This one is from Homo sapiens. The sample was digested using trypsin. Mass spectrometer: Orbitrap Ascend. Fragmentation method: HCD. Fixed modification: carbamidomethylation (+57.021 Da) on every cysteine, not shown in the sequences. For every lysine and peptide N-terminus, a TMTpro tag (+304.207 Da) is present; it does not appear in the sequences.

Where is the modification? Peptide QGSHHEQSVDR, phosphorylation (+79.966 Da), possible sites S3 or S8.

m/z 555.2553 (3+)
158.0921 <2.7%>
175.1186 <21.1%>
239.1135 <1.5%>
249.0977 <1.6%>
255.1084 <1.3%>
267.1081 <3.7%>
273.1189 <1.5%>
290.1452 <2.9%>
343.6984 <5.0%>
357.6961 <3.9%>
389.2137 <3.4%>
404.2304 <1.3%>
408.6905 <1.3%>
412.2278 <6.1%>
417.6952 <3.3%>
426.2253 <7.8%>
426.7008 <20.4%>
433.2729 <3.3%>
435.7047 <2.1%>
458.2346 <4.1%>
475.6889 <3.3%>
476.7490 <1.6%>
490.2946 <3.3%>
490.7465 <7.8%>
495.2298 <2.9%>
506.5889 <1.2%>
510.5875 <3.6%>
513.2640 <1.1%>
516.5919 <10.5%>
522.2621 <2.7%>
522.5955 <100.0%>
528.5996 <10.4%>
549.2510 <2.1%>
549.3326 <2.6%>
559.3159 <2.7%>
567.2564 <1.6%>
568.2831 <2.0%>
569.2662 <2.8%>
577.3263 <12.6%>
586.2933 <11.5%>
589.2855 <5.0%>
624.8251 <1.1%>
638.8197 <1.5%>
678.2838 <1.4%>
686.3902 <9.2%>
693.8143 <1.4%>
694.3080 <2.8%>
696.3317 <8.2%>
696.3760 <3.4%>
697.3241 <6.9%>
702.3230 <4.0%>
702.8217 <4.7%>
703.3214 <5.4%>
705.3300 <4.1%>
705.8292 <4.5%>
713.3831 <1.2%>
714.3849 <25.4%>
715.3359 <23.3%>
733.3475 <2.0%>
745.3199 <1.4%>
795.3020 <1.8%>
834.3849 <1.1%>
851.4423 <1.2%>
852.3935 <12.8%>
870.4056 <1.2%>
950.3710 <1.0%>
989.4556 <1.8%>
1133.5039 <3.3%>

The modification is on S8: QGSHHEQS(ph)VDR. What is seen for b5++ at 426.2253, b3 at 577.3263 and b4 at 714.3849 fits S8 and does not fit S3.

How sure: 99%
What each peak is:
522.5955 precursor-H3PO4+++
714.3849 b4
715.3359 y6-H3PO4
175.1186 y1
426.7008 y7-H3PO4++
852.3935 y7-H3PO4
577.3263 b3
586.2933 y5-H3PO4
686.3902 a4
696.3317 b10-H3PO4++
426.2253 b5++
490.7465 b6++
589.2855 b8-H3PO4++
458.2346 y4-H3PO4
357.6961 b4++
267.1081 int. HE
696.3760 b4-H2O
389.2137 y3
1133.5039 y10-H3PO4
475.6889 y7++
490.2946 b2
433.2729 b1
495.2298 y8-H3PO4++
290.1452 y2
559.3159 b3-H2O
158.0921 y1-NH3
549.3326 a3
549.2510 precursor-H2O+++
795.3020 y6-H2O
989.4556 y8-H3PO4
567.2564 y10-H3PO4++
249.0977 int. HE-H2O
239.1135 int. HE-CO
638.8197 b9-H3PO4++
273.1189 y2-NH3
745.3199 b10++
851.4423 b5
950.3710 y7